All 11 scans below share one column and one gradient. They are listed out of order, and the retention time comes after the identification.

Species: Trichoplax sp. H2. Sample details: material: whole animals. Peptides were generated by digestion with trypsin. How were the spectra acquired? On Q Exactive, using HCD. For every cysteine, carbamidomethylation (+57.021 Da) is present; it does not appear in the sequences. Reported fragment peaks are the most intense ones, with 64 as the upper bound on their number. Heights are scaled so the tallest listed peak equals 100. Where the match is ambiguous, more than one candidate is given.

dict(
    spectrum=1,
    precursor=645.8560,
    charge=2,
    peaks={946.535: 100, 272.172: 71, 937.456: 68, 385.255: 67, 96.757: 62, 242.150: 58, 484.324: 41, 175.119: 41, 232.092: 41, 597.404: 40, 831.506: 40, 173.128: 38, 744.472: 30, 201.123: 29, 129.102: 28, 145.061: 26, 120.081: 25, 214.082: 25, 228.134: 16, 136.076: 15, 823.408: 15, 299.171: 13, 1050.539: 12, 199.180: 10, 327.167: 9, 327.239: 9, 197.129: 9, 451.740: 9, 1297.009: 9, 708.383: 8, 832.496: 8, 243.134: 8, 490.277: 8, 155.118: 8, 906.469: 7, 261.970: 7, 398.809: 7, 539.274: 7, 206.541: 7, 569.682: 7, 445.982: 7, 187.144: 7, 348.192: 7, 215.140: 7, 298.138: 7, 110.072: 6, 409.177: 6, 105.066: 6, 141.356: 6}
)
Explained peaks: 175.119 y1, 272.172 y2, 385.255 y3, 484.324 y4, 597.404 y5, 744.472 y6, 831.506 y7, 946.535 y8, 145.061 b2, 232.092 b3, 214.082 b3-H2O, 327.167 b4-H2O, 173.128 SI-CO internal, 201.123 SI internal, 348.192 SFL internal, 120.081 immonium F
Possible sequences:
1. SGSIDSFLVLPR: 0.99
Probable co-eluting peptide: AGLINDAFMLAR, 2+, precursor 646.34. Ions: 242.150 b3, 490.277 y4, 708.383 y6, 823.408 y7, 937.456 y8, 1050.539 y9
RT: 274.1 min

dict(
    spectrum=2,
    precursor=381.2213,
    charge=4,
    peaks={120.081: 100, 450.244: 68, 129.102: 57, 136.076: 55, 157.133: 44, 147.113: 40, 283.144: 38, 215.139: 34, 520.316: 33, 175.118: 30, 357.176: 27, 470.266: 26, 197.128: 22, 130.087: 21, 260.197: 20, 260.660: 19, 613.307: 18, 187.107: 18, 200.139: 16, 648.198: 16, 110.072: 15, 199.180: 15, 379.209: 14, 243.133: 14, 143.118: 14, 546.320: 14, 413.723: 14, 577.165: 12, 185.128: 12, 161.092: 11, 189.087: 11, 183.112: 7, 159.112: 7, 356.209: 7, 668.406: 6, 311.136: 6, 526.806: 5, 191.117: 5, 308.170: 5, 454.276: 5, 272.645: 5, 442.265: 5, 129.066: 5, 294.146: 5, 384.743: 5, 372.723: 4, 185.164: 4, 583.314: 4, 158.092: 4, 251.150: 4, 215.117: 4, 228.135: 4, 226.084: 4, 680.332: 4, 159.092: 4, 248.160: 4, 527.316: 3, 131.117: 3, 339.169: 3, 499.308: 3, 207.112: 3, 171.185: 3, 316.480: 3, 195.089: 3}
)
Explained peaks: 147.113 y1, 260.197 y2, 454.276 y4, 583.314 y5, 356.209 y6^2, 413.723 y7^2, 526.806 y9^2, 243.133 b2, 357.176 b3, 470.266 b4, 129.102 y1-H2O, 130.087 y1-NH3, 339.169 b3-H2O, 215.139 a2, 442.265 a4, 308.170 GHI internal, 110.072 immonium H
Possible sequences:
1. LENLLLDKEGHIK: 0.99
RT: 130.2 min

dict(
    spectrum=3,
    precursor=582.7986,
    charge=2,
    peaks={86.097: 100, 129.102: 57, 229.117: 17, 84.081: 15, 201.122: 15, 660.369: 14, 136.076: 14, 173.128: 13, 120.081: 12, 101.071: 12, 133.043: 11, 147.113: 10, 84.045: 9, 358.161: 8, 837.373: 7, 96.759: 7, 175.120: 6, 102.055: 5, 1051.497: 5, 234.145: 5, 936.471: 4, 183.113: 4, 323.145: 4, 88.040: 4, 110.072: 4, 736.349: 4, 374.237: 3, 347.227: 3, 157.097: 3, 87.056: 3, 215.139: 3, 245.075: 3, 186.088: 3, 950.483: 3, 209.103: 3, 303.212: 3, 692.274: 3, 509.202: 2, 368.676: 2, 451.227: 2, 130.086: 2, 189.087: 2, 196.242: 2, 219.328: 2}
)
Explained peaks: 147.113 y1, 234.145 y2, 347.227 y3, 660.369 y6, 936.471 y8, 1051.497 y9, 229.117 b2, 358.161 b3, 129.102 y1-H2O, 130.086 y1-NH3, 201.122 a2, 186.088 GQ internal, 245.075 DE internal, 84.045 immonium E-H2O, 84.081 immonium K-NH3, 86.097 immonium L/I, 88.040 immonium D, 101.071 immonium Q, 102.055 immonium E, 120.081 immonium F
Possible sequences:
1. IDEFGQQLSK: 0.99
RT: 121.2 min

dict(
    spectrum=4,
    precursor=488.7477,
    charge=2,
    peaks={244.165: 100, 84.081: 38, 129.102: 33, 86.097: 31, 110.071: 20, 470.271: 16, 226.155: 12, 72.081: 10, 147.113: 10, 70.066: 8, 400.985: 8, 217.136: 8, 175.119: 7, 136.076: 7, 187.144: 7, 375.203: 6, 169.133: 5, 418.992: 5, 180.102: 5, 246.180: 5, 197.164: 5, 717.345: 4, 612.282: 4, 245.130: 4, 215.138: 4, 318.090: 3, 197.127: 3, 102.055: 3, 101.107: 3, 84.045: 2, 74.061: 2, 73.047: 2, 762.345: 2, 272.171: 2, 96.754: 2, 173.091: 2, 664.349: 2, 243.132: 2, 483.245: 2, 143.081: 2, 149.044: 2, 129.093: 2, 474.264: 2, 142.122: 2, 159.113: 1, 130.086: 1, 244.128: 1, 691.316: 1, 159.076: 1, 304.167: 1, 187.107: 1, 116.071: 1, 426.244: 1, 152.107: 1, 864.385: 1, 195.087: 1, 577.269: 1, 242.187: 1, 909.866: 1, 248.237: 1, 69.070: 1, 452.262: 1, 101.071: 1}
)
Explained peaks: 175.119 y1, 304.167 y2, 375.203 y3, 474.264 y4, 691.316 y6, 762.345 y7, 215.138 b2, 197.127 b2-H2O, 187.144 a2, 72.081 immonium V, 74.061 immonium T, 84.045 immonium E-H2O, 86.097 immonium L/I, 102.055 immonium E
Possible sequences:
1. LTAGCVAER: 0.99
RT: 56.3 min

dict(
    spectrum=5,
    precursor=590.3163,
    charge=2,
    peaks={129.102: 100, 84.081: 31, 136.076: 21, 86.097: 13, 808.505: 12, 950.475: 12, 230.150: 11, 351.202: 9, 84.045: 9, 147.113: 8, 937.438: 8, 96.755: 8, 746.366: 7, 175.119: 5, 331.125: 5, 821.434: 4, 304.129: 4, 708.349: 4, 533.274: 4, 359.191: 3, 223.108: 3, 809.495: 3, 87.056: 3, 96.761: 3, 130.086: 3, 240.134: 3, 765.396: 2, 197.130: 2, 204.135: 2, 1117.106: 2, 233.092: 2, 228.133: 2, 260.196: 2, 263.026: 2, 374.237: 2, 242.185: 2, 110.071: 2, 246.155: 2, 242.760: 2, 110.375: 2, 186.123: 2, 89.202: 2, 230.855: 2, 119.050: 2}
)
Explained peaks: 147.113 y1, 204.135 y2, 351.202 y3, 708.349 y6, 821.434 y7, 950.475 y8, 230.150 b2, 359.191 b3, 129.102 y1-H2O, 130.086 y1-NH3, 186.123 y2-H2O, 84.045 immonium E-H2O, 84.081 immonium K-NH3, 86.097 immonium L/I
Possible sequences:
1. TKEIVEEFGK: 0.99
RT: 85.5 min

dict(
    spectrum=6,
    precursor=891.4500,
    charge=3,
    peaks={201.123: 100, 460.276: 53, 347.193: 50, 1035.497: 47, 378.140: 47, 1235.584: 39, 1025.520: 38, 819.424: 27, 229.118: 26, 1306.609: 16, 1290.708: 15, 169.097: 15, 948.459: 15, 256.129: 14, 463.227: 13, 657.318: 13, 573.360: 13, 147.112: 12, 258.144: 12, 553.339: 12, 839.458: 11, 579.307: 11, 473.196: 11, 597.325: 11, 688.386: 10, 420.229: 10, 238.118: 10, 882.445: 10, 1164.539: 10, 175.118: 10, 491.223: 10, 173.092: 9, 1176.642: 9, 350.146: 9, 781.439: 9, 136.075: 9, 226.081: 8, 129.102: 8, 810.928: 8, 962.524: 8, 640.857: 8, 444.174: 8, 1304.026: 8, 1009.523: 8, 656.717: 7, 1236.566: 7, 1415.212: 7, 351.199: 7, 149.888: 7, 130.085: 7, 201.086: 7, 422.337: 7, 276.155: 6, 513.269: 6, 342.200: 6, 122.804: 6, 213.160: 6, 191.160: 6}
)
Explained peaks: 147.112 y1, 276.155 y2, 347.193 y3, 460.276 y4, 573.360 y5, 688.386 y6, 819.424 y7, 948.459 y8, 1035.497 y9, 1164.539 y10, 1235.584 y11, 1306.609 y12, 229.118 b2, 597.325 b6, 781.439 b8, 129.102 y1-H2O, 130.085 y1-NH3, 258.144 y2-H2O, 579.307 b6-H2O, 201.123 a2, 169.097 PA internal, 173.092 AT internal, 201.086 AE internal, 238.118 PAS-H2O internal, 256.129 PAS internal, 342.200 DIL internal
Possible sequences:
1. DIPASLLATNAADLAAESEMDILAEK: 0.99
RT: 407.7 min

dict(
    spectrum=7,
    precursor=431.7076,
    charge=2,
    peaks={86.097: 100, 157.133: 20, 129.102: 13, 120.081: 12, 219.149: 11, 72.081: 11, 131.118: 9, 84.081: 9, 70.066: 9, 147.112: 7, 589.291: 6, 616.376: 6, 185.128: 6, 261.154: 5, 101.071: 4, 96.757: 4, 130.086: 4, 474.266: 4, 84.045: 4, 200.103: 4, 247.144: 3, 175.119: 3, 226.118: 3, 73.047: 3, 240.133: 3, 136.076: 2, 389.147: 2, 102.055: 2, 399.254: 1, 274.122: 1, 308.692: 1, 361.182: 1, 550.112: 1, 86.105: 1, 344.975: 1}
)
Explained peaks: 175.119 y1, 361.182 y3, 474.266 y4, 589.291 y5, 274.122 b2, 389.147 b3, 84.045 immonium E-H2O, 86.097 immonium L/I, 102.055 immonium E
Possible sequences:
1. LCDIGER: 0.90
RT: 56.6 min

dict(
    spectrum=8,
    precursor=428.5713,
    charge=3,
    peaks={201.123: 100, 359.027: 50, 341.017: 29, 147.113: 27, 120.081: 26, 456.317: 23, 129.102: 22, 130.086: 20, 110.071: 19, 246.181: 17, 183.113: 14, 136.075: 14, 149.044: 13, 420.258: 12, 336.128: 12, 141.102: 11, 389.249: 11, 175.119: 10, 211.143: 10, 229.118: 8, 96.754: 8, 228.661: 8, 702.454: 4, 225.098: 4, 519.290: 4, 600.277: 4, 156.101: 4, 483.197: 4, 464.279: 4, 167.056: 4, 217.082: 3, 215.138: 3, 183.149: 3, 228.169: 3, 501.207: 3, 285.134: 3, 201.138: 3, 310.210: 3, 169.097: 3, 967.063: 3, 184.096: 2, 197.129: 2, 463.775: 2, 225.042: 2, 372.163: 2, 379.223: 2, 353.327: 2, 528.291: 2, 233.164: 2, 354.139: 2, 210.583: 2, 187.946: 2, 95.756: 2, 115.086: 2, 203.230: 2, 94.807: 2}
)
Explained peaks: 147.113 y1, 246.181 y2, 456.317 y4, 228.661 y4^2, 702.454 y6, 420.258 y7^2, 463.775 y8^2, 528.291 y9^2, 229.118 b2, 129.102 y1-H2O, 130.086 y1-NH3, 228.169 y2-H2O, 519.290 y9-H2O^2, 201.123 a2, 183.149 PL-CO internal, 197.129 VP internal, 211.143 PL internal, 217.082 ES internal, 225.098 SH internal, 285.134 HF internal, 310.210 VPL internal, 336.128 ESH-H2O internal, 354.139 ESH internal, 372.163 SHF internal, 501.207 ESHF internal, 110.071 immonium H, 120.081 immonium F
Possible sequences:
1. DLESHFVPLVK: 0.99
RT: 205.5 min

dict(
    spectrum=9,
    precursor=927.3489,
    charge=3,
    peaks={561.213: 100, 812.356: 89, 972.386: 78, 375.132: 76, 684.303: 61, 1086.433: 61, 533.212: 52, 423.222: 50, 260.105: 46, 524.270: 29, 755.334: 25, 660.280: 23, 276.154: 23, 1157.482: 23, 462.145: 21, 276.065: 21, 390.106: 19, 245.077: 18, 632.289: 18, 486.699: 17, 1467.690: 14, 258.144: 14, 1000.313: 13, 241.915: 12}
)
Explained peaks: 276.154 y2, 423.222 y3, 524.270 y4, 684.303 y5, 755.334 y6, 812.356 y7, 972.386 y8, 486.699 y8^2, 1086.433 y9, 1157.482 y10, 260.105 b2, 375.132 b3, 561.213 b4, 660.280 b5, 258.144 y2-H2O, 533.212 a4, 245.077 DE internal, 276.065 CD internal, 390.106 NDC internal, 462.145 CDW internal
Possible sequences:
1. VCDWVNDCADGSDEANCGACTFEK: 0.99
RT: 190.2 min

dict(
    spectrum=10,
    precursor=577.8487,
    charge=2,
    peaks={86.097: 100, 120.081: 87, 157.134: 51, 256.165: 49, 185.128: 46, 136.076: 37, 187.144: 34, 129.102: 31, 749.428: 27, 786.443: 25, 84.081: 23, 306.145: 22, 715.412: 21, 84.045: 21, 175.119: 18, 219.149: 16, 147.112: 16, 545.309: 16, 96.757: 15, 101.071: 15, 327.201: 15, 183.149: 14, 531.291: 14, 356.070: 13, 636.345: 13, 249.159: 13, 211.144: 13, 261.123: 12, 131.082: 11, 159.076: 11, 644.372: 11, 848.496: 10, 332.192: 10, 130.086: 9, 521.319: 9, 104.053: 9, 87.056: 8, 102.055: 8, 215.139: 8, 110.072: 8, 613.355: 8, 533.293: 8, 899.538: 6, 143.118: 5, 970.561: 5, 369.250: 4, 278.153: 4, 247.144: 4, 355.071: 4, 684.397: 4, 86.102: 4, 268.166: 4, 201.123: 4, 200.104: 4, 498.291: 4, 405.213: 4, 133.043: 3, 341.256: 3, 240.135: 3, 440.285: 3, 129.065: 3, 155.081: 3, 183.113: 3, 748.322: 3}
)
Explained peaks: 147.112 y1, 332.192 y3, 531.291 y5, 644.372 y6, 715.412 y7, 786.443 y8, 899.538 y9, 970.561 y10, 185.128 b2, 256.165 b3, 369.250 b4, 440.285 b5, 129.102 y1-H2O, 130.086 y1-NH3, 157.134 a2, 341.256 a4, 327.201 ALAA internal, 84.045 immonium Q-NH3, 84.081 immonium K-NH3, 86.097 immonium L/I, 101.071 immonium Q
Possible sequences:
1. ALALAALAQQGK: 0.99
Probable co-eluting peptide: SAFVLDAFKR, 2+, precursor 577.32. Ions: 159.076 b2, 175.119 y1, 306.145 b3, 405.213 b4, 521.319 y4, 636.345 y5, 749.428 y6, 848.496 y7
RT: 180.0 min

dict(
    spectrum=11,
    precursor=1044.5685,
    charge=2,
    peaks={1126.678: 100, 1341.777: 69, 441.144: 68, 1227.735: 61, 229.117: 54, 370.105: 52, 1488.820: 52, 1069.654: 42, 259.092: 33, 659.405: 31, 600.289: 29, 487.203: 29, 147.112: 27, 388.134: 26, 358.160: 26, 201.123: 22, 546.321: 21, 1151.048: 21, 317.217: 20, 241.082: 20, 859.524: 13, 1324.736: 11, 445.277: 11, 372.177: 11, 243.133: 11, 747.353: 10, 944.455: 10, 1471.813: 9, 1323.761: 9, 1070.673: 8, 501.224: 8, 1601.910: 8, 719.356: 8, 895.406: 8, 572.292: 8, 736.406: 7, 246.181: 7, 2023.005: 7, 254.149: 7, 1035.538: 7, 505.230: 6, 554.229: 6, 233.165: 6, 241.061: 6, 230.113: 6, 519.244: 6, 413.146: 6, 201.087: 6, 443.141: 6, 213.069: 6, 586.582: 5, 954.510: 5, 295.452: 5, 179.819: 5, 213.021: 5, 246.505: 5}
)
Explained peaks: 147.112 y1, 246.181 y2, 317.217 y3, 445.277 y4, 546.321 y5, 659.405 y6, 859.524 y8, 1069.654 y10, 1126.678 y11, 1227.735 y12, 1341.777 y13, 1488.820 y14, 1601.910 y15, 229.117 b2, 358.160 b3, 487.203 b4, 600.289 b5, 747.353 b6, 1323.761 y13-H2O, 1324.736 y13-NH3, 1471.813 y14-NH3, 736.406 y14-NH3^2, 201.123 a2, 572.292 a5, 719.356 a6, 230.113 TQ internal, 241.082 EE-H2O internal, 243.133 EL internal, 259.092 EE internal, 372.177 EEL internal, 388.134 EEE internal, 519.244 EELF internal
Possible sequences:
1. VEEELFNTGPLSILTQAVK: 0.99
RT: 399.4 min